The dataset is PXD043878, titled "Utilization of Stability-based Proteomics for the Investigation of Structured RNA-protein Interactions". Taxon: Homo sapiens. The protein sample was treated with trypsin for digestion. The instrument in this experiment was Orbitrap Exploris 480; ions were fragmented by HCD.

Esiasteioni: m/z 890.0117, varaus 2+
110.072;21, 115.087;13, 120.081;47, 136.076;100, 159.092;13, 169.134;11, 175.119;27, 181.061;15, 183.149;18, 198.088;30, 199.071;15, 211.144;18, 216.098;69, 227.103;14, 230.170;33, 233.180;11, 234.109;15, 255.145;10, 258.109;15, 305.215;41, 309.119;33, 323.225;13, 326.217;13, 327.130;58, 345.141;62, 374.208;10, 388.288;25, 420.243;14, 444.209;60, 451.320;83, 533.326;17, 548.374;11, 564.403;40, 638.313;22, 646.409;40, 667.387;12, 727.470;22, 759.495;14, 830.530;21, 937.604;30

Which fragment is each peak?
451.32 -> y1, 564.40 -> y2, 727.47 -> y3, 937.60 -> y5, 345.14 -> b3, 444.21 -> b4, 199.07 -> b2-H2O, 327.13 -> b3-H2O, 183.15 -> int. PL-CO, 198.09 -> int. SQ-H2O, 211.14 -> int. PL, 216.10 -> int. SQ, 227.10 -> int. EP, 374.21 -> int. PLY, 136.08 -> imm Y, 305.22 -> whole tag

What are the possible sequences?
(ac)-SSQVVGIEPLYIK(tmtpro) (confidence 99%)